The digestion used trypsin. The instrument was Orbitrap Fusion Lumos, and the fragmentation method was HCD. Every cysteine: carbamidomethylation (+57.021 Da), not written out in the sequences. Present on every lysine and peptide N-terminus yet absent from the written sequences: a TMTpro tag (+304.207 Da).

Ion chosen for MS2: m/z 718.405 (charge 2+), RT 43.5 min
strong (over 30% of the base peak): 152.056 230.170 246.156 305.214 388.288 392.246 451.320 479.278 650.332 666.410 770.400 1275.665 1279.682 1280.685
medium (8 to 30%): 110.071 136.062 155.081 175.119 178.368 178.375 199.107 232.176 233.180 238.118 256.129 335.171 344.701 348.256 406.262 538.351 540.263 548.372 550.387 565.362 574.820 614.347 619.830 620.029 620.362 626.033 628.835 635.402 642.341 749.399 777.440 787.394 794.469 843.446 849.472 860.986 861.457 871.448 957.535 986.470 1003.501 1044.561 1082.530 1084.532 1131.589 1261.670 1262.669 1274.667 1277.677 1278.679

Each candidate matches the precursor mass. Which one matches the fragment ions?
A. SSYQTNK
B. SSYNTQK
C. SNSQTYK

A, SSYQTNK. b and y ions that find a matching peak: 11 for A, 7 for B and 3 for C.

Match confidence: 99%
Peak identities:
305.21: whole tag
392.25: b1
451.32: y1
479.28: b2
565.36: y2
614.35: a3
642.34: b3
666.41: y3
770.40: b4
777.44: y4-NH3
794.47: y4
871.45: b5
957.54: y5
1044.56: y6